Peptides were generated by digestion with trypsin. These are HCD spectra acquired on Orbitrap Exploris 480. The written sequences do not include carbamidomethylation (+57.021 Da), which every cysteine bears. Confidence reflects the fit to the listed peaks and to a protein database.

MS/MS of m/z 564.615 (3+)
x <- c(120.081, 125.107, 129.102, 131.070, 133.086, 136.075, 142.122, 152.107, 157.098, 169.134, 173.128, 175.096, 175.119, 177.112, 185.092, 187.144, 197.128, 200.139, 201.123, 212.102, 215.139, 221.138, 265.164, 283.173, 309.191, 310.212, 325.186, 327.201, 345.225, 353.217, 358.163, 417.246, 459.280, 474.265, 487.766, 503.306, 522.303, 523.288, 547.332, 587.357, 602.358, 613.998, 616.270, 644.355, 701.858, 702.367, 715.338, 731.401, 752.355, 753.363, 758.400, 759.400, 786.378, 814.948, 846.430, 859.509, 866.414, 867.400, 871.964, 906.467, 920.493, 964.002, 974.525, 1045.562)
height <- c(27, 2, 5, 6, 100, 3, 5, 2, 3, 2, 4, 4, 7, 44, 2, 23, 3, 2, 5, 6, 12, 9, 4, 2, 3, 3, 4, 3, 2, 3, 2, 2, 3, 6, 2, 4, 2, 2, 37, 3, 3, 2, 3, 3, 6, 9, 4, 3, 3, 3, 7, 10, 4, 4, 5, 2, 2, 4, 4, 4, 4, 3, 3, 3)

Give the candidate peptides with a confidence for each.
- APGFDQVAFGDIEAVR, 0.99

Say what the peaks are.
175.119 [y1]; 345.225 [y3]; 474.265 [y4]; 587.357 [y5]; 759.400 [y7]; 906.467 [y8]; 616.270 [b6]; 715.338 [b7]; 786.378 [b8]; 753.363 [y14-H2O²⁺]; 120.081 [imm F]
Apparently also in the isolation window: LTISPNLLDELAKDEGKLER [z=4] - 215.139 [b2]; 417.246 [y3]; 602.358 [y5]; 731.401 [y6]; 846.430 [y7]; 974.525 [y8]; 1045.562 [y9]